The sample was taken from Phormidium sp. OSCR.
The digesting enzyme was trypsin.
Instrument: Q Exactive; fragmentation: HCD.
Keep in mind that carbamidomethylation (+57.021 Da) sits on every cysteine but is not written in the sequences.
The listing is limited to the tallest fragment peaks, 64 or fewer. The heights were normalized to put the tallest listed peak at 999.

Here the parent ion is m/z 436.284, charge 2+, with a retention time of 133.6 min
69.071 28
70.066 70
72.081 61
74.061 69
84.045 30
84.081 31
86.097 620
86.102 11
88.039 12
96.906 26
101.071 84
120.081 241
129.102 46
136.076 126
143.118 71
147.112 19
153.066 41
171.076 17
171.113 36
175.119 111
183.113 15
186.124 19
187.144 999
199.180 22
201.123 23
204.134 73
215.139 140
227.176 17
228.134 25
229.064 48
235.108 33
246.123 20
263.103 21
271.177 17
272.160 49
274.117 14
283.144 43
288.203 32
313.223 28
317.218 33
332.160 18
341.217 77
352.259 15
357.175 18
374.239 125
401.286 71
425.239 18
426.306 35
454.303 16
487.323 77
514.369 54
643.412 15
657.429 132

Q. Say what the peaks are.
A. 74.061 a1; 84.081 immonium K-NH3; 86.097 immonium L/I; 129.102 y1-H2O; 143.118 int LG-CO; 147.112 y1; 171.113 int LG; 186.124 y2-H2O; 187.144 a2; 199.180 int LI-CO; 204.134 y2; 215.139 b2; 227.176 int LI; 228.134 int GLG; 272.160 b3; 317.218 y3; 341.217 int GLIG; 374.239 y4; 487.323 y5; 657.429 y7

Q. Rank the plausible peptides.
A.
- TLGLIGLGK: high, 95%
- TLGIIGLGK: very low, 5%
Leucine and isoleucine cannot be told apart here.

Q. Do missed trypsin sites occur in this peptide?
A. There are none.

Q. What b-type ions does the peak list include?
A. b2 and b3.

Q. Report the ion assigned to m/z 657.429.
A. It is y7 at m/z 657.429: the last 7 residues (GLIGLGK), charge 1+.